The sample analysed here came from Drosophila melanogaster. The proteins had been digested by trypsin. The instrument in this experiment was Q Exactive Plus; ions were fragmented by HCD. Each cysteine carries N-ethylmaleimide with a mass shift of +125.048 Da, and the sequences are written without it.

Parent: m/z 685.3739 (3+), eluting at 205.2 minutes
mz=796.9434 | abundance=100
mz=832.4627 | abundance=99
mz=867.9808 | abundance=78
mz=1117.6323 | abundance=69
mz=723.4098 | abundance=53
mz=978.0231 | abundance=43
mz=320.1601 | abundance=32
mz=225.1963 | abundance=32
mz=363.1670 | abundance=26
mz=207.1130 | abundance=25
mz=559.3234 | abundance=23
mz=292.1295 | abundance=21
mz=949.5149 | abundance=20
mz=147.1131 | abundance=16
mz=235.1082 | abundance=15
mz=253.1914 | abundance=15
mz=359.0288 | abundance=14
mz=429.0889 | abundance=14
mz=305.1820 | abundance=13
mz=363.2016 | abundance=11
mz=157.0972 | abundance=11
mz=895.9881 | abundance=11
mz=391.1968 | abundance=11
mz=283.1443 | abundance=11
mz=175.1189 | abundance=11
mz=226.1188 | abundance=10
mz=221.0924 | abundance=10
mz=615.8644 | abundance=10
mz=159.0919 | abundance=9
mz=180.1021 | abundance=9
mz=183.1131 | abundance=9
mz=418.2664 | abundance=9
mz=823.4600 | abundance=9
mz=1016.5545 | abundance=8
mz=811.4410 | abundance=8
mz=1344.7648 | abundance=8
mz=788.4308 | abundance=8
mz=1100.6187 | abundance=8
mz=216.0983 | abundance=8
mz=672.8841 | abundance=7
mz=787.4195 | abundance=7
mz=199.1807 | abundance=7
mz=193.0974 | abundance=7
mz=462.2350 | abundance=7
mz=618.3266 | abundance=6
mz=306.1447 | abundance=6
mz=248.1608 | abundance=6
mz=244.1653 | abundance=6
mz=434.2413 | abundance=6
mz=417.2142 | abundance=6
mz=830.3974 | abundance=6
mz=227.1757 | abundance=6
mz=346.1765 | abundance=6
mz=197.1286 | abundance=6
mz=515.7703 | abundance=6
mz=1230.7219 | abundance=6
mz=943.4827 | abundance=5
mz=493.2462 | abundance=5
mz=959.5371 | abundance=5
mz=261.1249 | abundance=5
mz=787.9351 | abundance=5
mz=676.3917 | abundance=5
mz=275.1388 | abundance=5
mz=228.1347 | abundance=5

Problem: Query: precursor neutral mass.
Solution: First m/z − 1.00728, then × 3: 2053.100 Da.

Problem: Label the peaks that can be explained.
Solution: y1 +K (147.1131) | y2 +T (248.1608) | y3 +G (305.1820) | y4 +I (418.2664) | y10 (1117.6323) | y10 2+ (559.3234) | y11 +L (1230.7219) | y11 2+ (615.8644) | y12 +N (1344.7648) | y12 2+ (672.8841) | y13 2+ +T (723.4098) | y14 2+ +F (796.9434) | y15 2+ +A (832.4627) | y16 2+ +A (867.9808) | y17 2+ +Y (949.5149) | y18 2+ +G (978.0231) | b2 +VG (157.0972) | b3 +Y (320.1601) | b4 +A (391.1968) | b5 +A (462.2350) | y10-NH3 (1100.6187) | y14-H2O 2+ (787.9351) | y14-NH3 2+ (788.4308) | y15-H2O 2+ (823.4600) | a4 (363.2016) | a5 (434.2413) | internal-GY-CO (193.0974) | internal-II-CO (199.1807) | internal-YA-CO (207.1130) | internal-TN (216.0983) | internal-GY (221.0924) | internal-II (227.1757) | internal-NL (228.1347) | internal-YA (235.1082) | internal-GYA (292.1295) | internal-YAA (306.1447) | internal-FTN (363.1670)

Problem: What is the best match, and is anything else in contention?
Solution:
#1 VGYAAFTNLPGFREIIGTK (secure)

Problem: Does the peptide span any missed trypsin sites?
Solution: After R13; 1 in total.

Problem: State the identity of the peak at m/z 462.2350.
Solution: That's b5 at m/z 462.2350, in other words the first 5 residues (VGYAA), charge 1+.

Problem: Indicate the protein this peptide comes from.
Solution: Receptor mediated endocytosis 8, isoform A (Rme-8, A1Z7S0), residues 445 to 463; number of other genes with the same peptide: 1.

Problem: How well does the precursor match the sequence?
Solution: The deviation from the calculated m/z of 685.3738 is +0.1 ppm.